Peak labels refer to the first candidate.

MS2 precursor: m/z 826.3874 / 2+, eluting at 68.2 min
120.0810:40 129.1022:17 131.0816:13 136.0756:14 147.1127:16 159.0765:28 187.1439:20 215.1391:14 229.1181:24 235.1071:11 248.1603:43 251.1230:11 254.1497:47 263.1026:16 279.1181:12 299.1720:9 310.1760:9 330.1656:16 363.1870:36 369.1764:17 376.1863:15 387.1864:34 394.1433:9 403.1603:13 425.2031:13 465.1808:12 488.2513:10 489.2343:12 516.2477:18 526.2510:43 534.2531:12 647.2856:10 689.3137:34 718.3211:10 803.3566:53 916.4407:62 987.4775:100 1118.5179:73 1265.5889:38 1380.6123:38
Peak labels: 147.11 (y1 +K) | 248.16 (y2 +T) | 363.19 (y3 +D) | 526.25 (y4 +Y) | 689.31 (y5 +Y) | 803.36 (y6 +N) | 916.44 (y7 +L) | 987.48 (y8 +A) | 1118.52 (y9 +M) | 1265.59 (y10 +F) | 1380.61 (y11 +D) | 159.08 (b2 +GT) | 387.19 (b4 +LD) | 534.25 (b5 +F) | 129.10 (y1-H2O) | 254.15 (b3-H2O) | 369.18 (b4-H2O) | 516.25 (b5-H2O) | 647.29 (b6-H2O) | 718.32 (b7-H2O) | 131.08 (a2) | 187.14 (int TL-CO) | 215.14 (int TL) | 229.12 (int LD) | 235.11 (int DF-CO) | 251.12 (int FM-CO) | 263.10 (int DF) | 279.12 (int FM) | 299.17 (int ALN) | 330.17 (int TLD) | 376.19 (int LDF) | 394.14 (int DFM) | 465.18 (int DFMA) | 120.08 (immonium F) | 136.08 (immonium Y)
Sequence: GTLDFMALNYYDTK (confidence 0.99)
Elemental formula: C75H110N16O24S
Theoretical neutral mass: 1650.7600 Da
Mass error: +0.2 ppm
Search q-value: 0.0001
Source protein: Myrosinase 1-like (PSYICH_LOCUS346, A0A9P0CGB7)
Species: Psylliodes chrysocephalus
Neutral mass: 1650.760 Da
Order taken from the database: G1-T2

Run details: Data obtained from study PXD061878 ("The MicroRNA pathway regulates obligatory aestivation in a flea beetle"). Source species: Psylliodes chrysocephalus. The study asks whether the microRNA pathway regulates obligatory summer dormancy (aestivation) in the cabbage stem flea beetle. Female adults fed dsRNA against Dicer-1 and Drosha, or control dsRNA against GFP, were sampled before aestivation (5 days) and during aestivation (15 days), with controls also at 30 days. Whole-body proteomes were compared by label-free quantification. Recorded for this sample: material: whole body, adult females (pool of 4). Digest: trypsin. Recorded with HCD fragmentation (instrument: Q Exactive).